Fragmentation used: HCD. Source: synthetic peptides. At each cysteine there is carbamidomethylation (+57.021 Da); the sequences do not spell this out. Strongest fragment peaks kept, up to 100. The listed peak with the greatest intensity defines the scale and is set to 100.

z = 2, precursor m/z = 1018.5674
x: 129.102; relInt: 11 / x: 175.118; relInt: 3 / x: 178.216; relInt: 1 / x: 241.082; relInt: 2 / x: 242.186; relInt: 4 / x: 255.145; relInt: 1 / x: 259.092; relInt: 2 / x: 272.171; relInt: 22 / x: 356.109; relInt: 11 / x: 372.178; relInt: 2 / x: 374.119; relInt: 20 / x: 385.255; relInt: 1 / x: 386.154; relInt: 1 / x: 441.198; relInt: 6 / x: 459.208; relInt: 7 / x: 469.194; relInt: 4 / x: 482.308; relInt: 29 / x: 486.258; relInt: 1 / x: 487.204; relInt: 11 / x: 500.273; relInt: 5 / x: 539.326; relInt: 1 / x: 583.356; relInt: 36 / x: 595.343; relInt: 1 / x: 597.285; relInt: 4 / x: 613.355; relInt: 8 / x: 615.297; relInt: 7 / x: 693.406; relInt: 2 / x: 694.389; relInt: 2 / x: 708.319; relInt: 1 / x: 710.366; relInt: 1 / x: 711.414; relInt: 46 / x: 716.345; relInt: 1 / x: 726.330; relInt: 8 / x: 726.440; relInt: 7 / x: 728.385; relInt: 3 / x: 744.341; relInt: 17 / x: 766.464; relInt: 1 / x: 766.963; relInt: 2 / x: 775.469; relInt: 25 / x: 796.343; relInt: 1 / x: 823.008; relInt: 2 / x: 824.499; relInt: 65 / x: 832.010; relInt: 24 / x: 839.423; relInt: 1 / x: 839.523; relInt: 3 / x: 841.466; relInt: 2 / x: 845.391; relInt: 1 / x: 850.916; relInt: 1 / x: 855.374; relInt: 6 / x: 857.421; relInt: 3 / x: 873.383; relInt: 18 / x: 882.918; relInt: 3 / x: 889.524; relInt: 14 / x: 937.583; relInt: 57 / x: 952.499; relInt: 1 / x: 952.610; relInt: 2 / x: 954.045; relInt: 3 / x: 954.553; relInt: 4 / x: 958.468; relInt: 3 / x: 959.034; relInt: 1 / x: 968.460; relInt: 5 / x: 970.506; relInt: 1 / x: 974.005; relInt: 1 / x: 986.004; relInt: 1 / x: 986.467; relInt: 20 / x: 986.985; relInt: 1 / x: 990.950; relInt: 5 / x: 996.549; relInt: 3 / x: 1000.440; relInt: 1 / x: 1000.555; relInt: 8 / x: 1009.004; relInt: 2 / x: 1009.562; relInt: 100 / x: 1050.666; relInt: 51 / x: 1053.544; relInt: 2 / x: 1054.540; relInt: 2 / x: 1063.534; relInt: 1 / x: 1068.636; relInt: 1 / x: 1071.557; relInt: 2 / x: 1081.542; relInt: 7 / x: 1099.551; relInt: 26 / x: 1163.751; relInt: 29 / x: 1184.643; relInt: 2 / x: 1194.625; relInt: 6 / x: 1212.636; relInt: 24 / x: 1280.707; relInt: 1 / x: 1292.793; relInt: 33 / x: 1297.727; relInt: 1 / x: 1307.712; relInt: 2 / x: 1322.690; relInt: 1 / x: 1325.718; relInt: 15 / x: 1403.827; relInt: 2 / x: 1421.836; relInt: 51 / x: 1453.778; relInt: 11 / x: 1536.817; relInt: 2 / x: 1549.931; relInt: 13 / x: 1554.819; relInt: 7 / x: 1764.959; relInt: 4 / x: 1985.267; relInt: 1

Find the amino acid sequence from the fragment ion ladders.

Precursor m/z 1018.5674 at 2+ works out to 2035.120 Da neutral mass.

y ladder, read from the C-terminal end, beginning with water plus a proton (19.018):
y1 175.118: +156.100 = R
y2 272.171: +97.053 = P
y3 385.255: +113.084 = L/I
y4 482.308: +97.053 = P
y5 583.356: +101.048 = T
y6 711.414: +128.058 = Q
y7 824.499: +113.085 = L/I
y8 937.583: +113.084 = L/I
y9 1050.666: +113.083 = L/I
y10 1163.751: +113.085 = L/I
y11 1292.793: +129.042 = E
y12 1421.836: +129.043 = E
y13 1549.931: +128.095 = K
What remains between the final y ion and the whole peptide (MH+)? 486.20 = an unread stretch

b ions, from the N-terminus, starting at a proton (1.007):
b2 259.092: +258.085 = possibly E + E
b3 374.119: +115.027 = D
b4 487.204: +113.085 = L/I
b5 615.297: +128.093 = K
b6 744.341: +129.044 = E
b7 873.383: +129.042 = E
b8 986.467: +113.084 = L/I
b9 1099.551: +113.084 = L/I
b10 1212.636: +113.085 = L/I
b11 1325.718: +113.082 = L/I
b12 1453.778: +128.060 = Q
b13 1554.819: +101.041 = T
b15 1764.959: +210.140 = maybe L/I + P; order not shown
Beyond the last b ion, up to the whole peptide (MH+, less water): 253.16 = maybe P + R; order not shown

Putting the steps together: {258.085}DLKEELLLLQTPLPR. This is not a full sequence. Mass does not tell L from I, so L stands for either.

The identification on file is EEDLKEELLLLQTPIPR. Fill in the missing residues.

258.085 = EE (calculated 258.085)
Calculated mass 2035.120 Da; observed 2035.120 Da.

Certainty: 99%
Assignments:
ion	m/z
y1	175.12
b2-H2O	241.08
int LK	242.19
y2-NH3	255.15
b2	259.09
y2	272.17
b3-H2O	356.11
int EEL	372.18
b3	374.12
y3	385.26
a4	459.21
b4-H2O	469.19
y4	482.31
int EDLK	486.26
b4	487.20
int LKEE	500.27
y5	583.36
b5-H2O	597.29
b5	615.30
y6-H2O	693.41
y6-NH3	694.39
y6	711.41
a6	716.35
b6-H2O	726.33
b6	744.34
y13-H2O²⁺	766.46
y13-NH3²⁺	766.96
y13²⁺	775.47
y14-H2O²⁺	823.01
y7	824.50
y14²⁺	832.01
a7	845.39
b7-H2O	855.37
b7	873.38
y15²⁺	889.52
y8	937.58
y16²⁺	954.05
y16²⁺ 13C	954.55
a8	958.47
b8-H2O	968.46
b8	986.47
parent-H2O²⁺	1009.56
y9	1050.67
a9	1071.56
b9-H2O	1081.54
b9	1099.55
y10	1163.75
a10	1184.64
b10-H2O	1194.63
b10	1212.64
y11	1292.79
a11	1297.73
b11-H2O	1307.71
b11	1325.72
y12-H2O	1403.83
y12	1421.84
b12	1453.78
b13-H2O	1536.82
y13	1549.93
b13	1554.82
b15	1764.96